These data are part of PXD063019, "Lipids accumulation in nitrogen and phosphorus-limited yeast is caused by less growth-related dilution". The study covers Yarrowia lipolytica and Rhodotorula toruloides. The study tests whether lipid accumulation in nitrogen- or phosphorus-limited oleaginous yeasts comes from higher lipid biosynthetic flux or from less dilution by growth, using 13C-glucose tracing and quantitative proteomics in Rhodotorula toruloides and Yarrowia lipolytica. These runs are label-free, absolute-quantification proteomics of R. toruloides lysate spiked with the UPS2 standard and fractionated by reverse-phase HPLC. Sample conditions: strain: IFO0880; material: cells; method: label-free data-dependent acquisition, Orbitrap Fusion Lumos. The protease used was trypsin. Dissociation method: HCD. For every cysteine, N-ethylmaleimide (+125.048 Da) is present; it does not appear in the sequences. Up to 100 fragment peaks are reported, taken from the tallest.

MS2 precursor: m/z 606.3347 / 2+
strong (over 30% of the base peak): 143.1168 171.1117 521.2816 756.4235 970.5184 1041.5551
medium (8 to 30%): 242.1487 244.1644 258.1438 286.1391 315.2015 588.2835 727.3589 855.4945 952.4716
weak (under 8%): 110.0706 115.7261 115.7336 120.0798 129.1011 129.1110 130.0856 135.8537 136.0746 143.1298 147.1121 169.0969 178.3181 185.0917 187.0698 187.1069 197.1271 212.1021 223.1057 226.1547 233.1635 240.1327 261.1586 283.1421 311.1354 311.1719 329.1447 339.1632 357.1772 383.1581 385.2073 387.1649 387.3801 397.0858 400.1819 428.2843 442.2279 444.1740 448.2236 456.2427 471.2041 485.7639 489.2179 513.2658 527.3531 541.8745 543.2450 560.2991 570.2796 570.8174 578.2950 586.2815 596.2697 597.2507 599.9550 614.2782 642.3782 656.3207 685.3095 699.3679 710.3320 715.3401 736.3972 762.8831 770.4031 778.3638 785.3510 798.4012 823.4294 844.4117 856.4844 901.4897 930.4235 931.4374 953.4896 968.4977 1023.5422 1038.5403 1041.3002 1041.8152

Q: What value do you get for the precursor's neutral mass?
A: Neutral mass: 1210.655 Da; formula: (m/z − 1.00728) × 2.

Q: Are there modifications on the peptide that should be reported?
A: Yes. Mods: deamidation on N4.

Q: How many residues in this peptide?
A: Peptide length = 12 residues.

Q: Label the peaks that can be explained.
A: 147.11 -> y1, 244.16 -> y2, 315.20 -> y3, 428.28 -> y4, 527.35 -> y5, 642.38 -> y6, 756.42 -> y7, 855.49 -> y8, 970.52 -> y9, 485.76 -> y9++, 1041.56 -> y10, 521.28 -> y10++, 570.82 -> y11++, 171.11 -> b2, 242.15 -> b3, 357.18 -> b4, 456.24 -> b5, 570.28 -> b6, 685.31 -> b7, 968.50 -> b10, 129.10 -> y1-H2O, 130.09 -> y1-NH3, 226.15 -> y2-H2O, 953.49 -> y9-NH3, 1023.54 -> y10-H2O, 339.16 -> b4-H2O, 143.12 -> a2, 169.10 -> int AP, 187.07 -> int AN[+0.9840], 286.14 -> int VAN[+0.9840], 329.14 -> int N[+0.9840]VN, 385.21 -> int VAN[+0.9840]V, 400.18 -> int AN[+0.9840]VN, 442.23 -> int NDVI, 444.17 -> int N[+0.9840]VND

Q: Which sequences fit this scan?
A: {"AVAN[+0.9840]VNDVIAPK": "99%"}

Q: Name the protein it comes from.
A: phosphopyruvate hydratase (AAT19DRAFT_9037, A0A2T0AIZ8, Rhodotorula toruloides), residues 92 to 103; number of other genes with the same peptide: 3.